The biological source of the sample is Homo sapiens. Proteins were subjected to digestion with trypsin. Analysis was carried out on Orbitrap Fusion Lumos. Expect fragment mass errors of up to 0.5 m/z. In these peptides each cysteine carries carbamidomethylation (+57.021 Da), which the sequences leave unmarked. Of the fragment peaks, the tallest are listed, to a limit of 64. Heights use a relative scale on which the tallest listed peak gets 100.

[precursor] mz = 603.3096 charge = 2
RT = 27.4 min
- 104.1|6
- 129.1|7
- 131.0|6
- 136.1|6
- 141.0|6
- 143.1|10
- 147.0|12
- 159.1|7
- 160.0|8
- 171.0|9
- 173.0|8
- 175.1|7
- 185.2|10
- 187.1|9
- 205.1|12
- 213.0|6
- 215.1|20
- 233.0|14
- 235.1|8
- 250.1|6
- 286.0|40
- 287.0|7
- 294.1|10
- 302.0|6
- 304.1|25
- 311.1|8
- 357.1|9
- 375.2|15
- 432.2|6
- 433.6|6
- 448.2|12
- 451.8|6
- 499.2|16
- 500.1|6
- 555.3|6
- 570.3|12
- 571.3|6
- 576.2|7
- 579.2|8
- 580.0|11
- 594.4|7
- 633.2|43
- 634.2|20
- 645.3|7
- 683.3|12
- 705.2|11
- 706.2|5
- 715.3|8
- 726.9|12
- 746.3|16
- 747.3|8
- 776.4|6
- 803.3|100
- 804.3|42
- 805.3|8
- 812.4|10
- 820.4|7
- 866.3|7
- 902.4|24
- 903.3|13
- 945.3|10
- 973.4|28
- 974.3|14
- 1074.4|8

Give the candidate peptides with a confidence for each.
MTAVGLGQMAAR
Probability correct: 99%

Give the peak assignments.
175.1 = y1; 205.1 = a2; 215.1 = b2-H2O; 233.0 = b2; 286.0 = b3-H2O; 304.1 = b3; 375.2 = a4; 432.2 = a5; 448.2 = y4; 451.8 = y9^2; 555.3 = b6-H2O; 576.2 = y5; 594.4 = parent-H2O^2; 633.2 = y6; 634.2 = y6 M+1; 746.3 = y7; 747.3 = y7 M+1; 803.3 = y8; 804.3 = y8 M+1; 902.4 = y9; 903.3 = y9 M+1; 973.4 = y10; 974.3 = y10 M+1; 1074.4 = y11

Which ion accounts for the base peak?
m/z 803.3 represents y8, namely the last 8 residues (GLGQMAAR), charge 1+.

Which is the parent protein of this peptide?
Solute carrier family 22 member 12 (SLC22A12, Q96S37), residues 466 to 477.